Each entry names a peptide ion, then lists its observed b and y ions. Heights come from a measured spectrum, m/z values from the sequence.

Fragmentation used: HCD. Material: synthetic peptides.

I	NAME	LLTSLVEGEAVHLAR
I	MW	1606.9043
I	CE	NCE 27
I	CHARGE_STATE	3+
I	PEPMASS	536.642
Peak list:
175.12 84 [y_1]
227.18 378 [b_2]
246.16 64 [y_2]
248.65 34 [y_4²⁺]
328.22 68 [b_3]
359.24 39 [y_3]
415.26 50 [b_4]
491.26 233 [y_9²⁺]
496.30 148 [y_4]
540.79 347 [y_10²⁺]
595.37 53 [y_5]
597.34 190 [y_11²⁺]
640.85 283 [y_12²⁺]
666.40 92 [y_6]
691.38 1000 [y_13²⁺]
747.92 172 [y_14²⁺]
852.47 231 [y_8]
981.51 208 [y_9]
1080.58 88 [y_10]
END

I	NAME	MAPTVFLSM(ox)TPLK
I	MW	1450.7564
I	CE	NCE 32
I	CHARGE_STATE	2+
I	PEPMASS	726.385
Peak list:
147.11 58 [y_1]
203.08 114 [b_2]
260.20 21 [y_2]
300.14 32 [b_3]
357.25 312 [y_3]
401.19 30 [b_4]
458.30 128 [y_4]
476.76 27 [y_8²⁺]
500.25 22 [b_5]
526.30 12 [y_9²⁺]
605.33 111 [y_5]
625.35 404 [y_11²⁺]
647.32 19 [b_6]
660.87 18 [y_12²⁺]
692.36 571 [y_6]
805.45 501 [y_7]
952.52 1000 [y_8]
1051.59 468 [y_9]
1152.63 250 [y_10]
1249.69 138 [y_11]
1320.72 11 [y_12]
END

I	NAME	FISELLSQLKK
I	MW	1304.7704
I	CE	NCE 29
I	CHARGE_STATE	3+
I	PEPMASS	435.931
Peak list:
147.11 90 [y_1]
261.16 129 [b_2]
275.21 61 [y_2]
302.19 27 [y_5²⁺]
348.19 15 [b_3]
358.74 30 [y_6²⁺]
388.29 46 [y_3]
415.28 183 [y_7²⁺]
477.23 42 [b_4]
479.80 59 [y_8²⁺]
516.35 44 [y_4]
523.32 1000 [y_9²⁺]
579.86 183 [y_10²⁺]
590.32 27 [b_5]
603.38 385 [y_5]
716.47 281 [y_6]
829.55 232 [y_7]
958.59 34 [y_8]
1045.63 33 [y_9]
END

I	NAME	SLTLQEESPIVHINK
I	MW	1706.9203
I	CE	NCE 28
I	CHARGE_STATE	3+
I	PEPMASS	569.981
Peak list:
131.08 73 [y_2²⁺]
147.11 571 [y_1]
201.12 954 [b_2]
261.16 236 [y_2]
302.17 209 [b_3]
410.76 156 [y_7²⁺]
454.27 157 [y_8²⁺]
511.30 194 [y_4]
543.31 128 [b_5]
583.31 269 [y_10²⁺]
610.37 159 [y_5]
647.34 678 [y_11²⁺]
703.89 396 [y_12²⁺]
754.41 1000 [y_13²⁺]
820.50 271 [y_7]
907.54 267 [y_8]
1165.62 155 [y_10]
END

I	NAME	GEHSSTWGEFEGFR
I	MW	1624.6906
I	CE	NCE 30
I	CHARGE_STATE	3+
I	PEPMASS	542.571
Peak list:
175.12 174 [y_1]
187.07 218 [b_2]
322.19 73 [y_2]
324.13 73 [b_3]
328.16 296 [y_5²⁺]
379.21 834 [y_3]
393.16 94 [b_7²⁺]
411.16 78 [b_4]
421.68 29 [b_8²⁺]
486.20 97 [b_9²⁺]
498.19 37 [b_5]
508.25 811 [y_4]
514.24 50 [y_8²⁺]
599.24 238 [b_6]
655.32 1000 [y_5]
784.36 214 [y_6]
785.32 190 [b_7]
841.38 491 [y_7]
971.39 260 [b_9]
1118.45 28 [b_10]
END

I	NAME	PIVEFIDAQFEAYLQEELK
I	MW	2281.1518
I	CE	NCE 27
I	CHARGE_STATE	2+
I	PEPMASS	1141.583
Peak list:
211.14 340 [b_2]
310.21 309 [b_3]
439.26 288 [b_4]
586.32 537 [b_5]
699.41 318 [b_6]
759.42 306 [y_6]
1013.53 271 [b_9]
1122.57 304 [y_9]
1269.64 602 [y_10]
1397.69 295 [y_11]
1468.73 338 [y_12]
1583.76 1000 [y_13]
1843.91 255 [y_15]
END

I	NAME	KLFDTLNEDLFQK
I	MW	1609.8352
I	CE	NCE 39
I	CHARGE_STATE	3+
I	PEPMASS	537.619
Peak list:
147.11 555 [y_1]
211.62 11 [y_3²⁺]
242.19 221 [b_2]
252.64 6 [b_4²⁺]
268.17 36 [y_4²⁺]
275.17 701 [y_2]
389.25 381 [b_3]
422.24 1000 [y_3]
447.22 60 [y_7²⁺]
481.25 9 [b_8²⁺]
504.28 416 [b_4]
535.32 458 [y_4]
605.33 668 [b_5]
650.35 380 [y_5]
718.41 180 [b_6]
779.39 208 [y_6]
832.46 83 [b_7]
893.44 275 [y_7]
1006.52 8 [y_8]
1076.53 49 [b_9]
1189.61 10 [b_10]
END

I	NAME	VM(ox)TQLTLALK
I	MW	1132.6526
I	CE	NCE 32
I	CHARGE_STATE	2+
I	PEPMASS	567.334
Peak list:
147.11 260 [y_1]
247.11 346 [b_2]
260.20 196 [y_2]
331.23 151 [y_3]
348.16 65 [b_3]
444.32 102 [y_4]
517.80 67 [y_9²⁺]
545.37 260 [y_5]
589.30 16 [b_5]
658.45 277 [y_6]
786.51 207 [y_7]
887.56 1000 [y_8]
1034.59 90 [y_9]
END

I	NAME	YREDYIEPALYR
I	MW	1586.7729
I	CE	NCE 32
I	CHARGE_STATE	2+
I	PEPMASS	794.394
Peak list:
175.12 441 [y_1]
320.17 162 [b_2]
338.18 96 [y_2]
449.21 60 [b_3]
451.27 44 [y_3]
485.22 23 [b_7²⁺]
522.30 17 [y_4]
533.75 49 [b_8²⁺]
564.24 854 [b_4]
569.26 22 [b_9²⁺]
619.36 1000 [y_5]
625.81 11 [b_10²⁺]
712.86 62 [y_11²⁺]
727.30 105 [b_5]
748.40 263 [y_6]
840.39 128 [b_6]
861.48 219 [y_7]
969.43 696 [b_7]
1024.55 731 [y_8]
1066.48 20 [b_8]
1137.52 207 [b_9]
1139.57 171 [y_9]
1250.61 237 [b_10]
1268.62 334 [y_10]
1413.67 127 [b_11]
END

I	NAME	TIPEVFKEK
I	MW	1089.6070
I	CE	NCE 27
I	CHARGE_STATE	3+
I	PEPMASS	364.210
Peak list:
147.11 43 [y_1]
215.14 108 [b_2]
276.16 21 [y_4²⁺]
325.70 5 [y_5²⁺]
404.25 34 [y_3]
438.74 1000 [y_7²⁺]
495.29 7 [y_8²⁺]
551.32 77 [y_4]
650.39 176 [y_5]
779.43 117 [y_6]
876.48 4 [y_7]
END

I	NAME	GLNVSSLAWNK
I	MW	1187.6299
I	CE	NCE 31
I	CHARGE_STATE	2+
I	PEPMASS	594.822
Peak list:
147.11 169 [y_1]
171.11 249 [b_2]
261.16 232 [y_2]
285.16 494 [b_3]
384.22 80 [b_4]
447.24 159 [y_3]
518.27 203 [y_4]
631.36 62 [y_5]
718.39 263 [y_6]
805.42 1000 [y_7]
904.49 246 [y_8]
1018.53 187 [y_9]
END

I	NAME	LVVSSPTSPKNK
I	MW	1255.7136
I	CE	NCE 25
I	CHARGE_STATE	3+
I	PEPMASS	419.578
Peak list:
147.11 21 [y_1]
213.16 403 [b_2]
243.66 7 [y_4²⁺]
261.16 25 [y_2]
287.17 4 [y_5²⁺]
312.23 19 [b_3]
337.70 9 [y_6²⁺]
386.22 462 [y_7²⁺]
389.25 7 [y_3]
399.26 3 [b_4]
429.74 432 [y_8²⁺]
473.25 398 [y_9²⁺]
486.30 84 [y_4]
522.79 1000 [y_10²⁺]
572.32 135 [y_11²⁺]
573.34 76 [y_5]
674.38 57 [y_6]
771.42 260 [b_8]
771.44 260 [y_7]
858.47 110 [y_8]
945.50 119 [y_9]
1044.57 2 [y_10]
END